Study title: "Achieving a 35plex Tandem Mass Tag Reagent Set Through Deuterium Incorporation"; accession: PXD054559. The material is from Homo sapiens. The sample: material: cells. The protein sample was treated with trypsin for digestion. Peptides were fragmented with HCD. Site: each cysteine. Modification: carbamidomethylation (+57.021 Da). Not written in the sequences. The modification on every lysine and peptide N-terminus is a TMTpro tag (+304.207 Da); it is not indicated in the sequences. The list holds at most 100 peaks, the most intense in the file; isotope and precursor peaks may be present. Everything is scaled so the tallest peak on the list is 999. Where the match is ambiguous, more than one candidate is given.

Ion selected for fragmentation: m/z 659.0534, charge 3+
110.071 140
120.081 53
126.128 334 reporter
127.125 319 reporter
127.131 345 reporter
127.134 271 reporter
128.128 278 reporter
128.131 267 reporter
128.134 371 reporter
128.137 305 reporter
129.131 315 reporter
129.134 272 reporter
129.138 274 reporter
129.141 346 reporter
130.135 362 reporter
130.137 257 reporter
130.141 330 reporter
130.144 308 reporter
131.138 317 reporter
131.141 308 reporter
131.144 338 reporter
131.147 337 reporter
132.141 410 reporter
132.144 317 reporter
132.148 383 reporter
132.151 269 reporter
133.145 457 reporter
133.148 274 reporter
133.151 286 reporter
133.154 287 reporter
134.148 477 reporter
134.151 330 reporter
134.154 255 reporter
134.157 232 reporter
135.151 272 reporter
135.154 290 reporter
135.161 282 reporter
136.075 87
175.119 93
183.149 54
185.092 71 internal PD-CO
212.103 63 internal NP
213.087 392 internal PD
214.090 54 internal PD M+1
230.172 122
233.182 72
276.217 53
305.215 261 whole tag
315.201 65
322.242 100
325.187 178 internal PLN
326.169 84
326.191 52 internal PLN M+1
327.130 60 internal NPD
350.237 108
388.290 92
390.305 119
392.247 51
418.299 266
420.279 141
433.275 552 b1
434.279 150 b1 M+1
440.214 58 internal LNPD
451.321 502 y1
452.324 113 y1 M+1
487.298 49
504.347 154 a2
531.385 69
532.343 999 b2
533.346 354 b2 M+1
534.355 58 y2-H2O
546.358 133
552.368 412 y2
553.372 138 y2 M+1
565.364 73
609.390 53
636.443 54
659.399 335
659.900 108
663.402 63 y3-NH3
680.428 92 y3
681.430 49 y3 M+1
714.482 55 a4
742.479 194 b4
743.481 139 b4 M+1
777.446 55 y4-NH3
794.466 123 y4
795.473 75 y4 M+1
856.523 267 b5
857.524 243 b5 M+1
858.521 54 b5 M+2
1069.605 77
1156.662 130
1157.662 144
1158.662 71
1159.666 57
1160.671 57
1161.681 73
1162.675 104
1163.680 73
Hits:
- QVPLNPDLNQTK (prob. 0.99)
Mods: only the fixed ones
Molecular formula: C75[13C]14H149N19[15N]4O26
Error: -0.6 ppm
Matched intensity: 84%
Cleavages seen: 8 of 11
From protein: Polycomb protein SUZ12 (SUZ12, Q15022)
Position in protein: 212-223
Taxon: Homo sapiens